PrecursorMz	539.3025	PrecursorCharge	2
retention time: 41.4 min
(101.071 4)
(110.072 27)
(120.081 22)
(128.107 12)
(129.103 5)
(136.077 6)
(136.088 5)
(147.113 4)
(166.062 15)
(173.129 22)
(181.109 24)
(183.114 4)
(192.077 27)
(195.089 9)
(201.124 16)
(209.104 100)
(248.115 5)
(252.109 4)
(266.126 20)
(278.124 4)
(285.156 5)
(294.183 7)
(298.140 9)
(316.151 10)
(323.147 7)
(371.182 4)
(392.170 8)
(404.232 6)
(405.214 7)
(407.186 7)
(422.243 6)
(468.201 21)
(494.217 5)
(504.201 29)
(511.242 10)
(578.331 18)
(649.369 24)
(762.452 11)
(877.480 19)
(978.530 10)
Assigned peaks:
101.071	Imm-Q
120.081	Imm-F
129.103	y1-18
147.113	y1
173.129	a2
183.114	b2-18
201.124	b2
285.156	internal GVQ
294.183	y2
298.140	b3-18
316.151	b3
404.232	y3-18
405.214	y3-17
422.243	y3
578.331	y5
649.369	y6
762.452	y7
877.480	y8
978.530	y9
Suggested sequence: VTDLAGVQFK (confidence 99%)
PTMs: none
Formula: C49H80N12O15
Precursor error: +3.6 ppm
Bonds covered: 8 of 9
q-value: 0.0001
From protein: Mitochondrial translation optimization protein 1 (MTO1, P53070)
Residues: 103-112
Organism: Saccharomyces cerevisiae
Measured neutral mass: 1076.590 Da

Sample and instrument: Organism(s): Saccharomyces cerevisiae. Sample conditions: material: mitochondria; genotype: wild type; method: Orbitrap Exploris 480, DDA positive mode. Proteins were digested with trypsin. Fragmented by HCD.